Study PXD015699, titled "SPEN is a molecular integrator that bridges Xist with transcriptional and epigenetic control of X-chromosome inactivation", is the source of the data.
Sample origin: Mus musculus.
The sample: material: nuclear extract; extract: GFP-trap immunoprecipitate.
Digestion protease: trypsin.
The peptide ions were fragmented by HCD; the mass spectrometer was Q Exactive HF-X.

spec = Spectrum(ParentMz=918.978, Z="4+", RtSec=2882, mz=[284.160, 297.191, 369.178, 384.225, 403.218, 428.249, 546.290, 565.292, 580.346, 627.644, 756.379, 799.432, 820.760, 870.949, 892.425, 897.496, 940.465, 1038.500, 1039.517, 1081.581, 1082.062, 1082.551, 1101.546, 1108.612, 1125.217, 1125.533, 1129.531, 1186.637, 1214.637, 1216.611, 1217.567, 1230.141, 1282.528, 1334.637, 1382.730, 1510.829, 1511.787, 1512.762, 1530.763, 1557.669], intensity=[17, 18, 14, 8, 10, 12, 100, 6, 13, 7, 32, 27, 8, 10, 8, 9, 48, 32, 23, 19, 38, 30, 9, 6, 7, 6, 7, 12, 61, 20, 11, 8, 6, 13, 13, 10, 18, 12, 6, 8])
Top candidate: STLTPTQRESIPAKSPVPGVDPVVSHSPFDPHHR (0.90)
PTMs: none; Monoisotopic mass: 3671.8808 Da; Bonds covered: 10 of 33; Observed mass: 3671.883 Da; Residues whose order the peaks leave open: S1-T4, P5-S10, P12-A13, P16-V17, P18-D21, P22-S25, H26-D30, P31-R34
Ions assigned: 546.290 y4; 1214.637 b11; 940.465 y17^2; 756.379 y13^2; 799.432 b15^2; 1081.581 b21^2; 297.191 int PAK; 284.160 b3-H2O; 369.178 int PGVD; 1382.730 b13; 580.346 int PAKSPV; 1186.637 a11; 403.218 b4; 1510.829 b14; 1101.546 b10; 897.496 b17^2; 1230.141 y23^2; 384.225 int PAKS; 1129.531 y9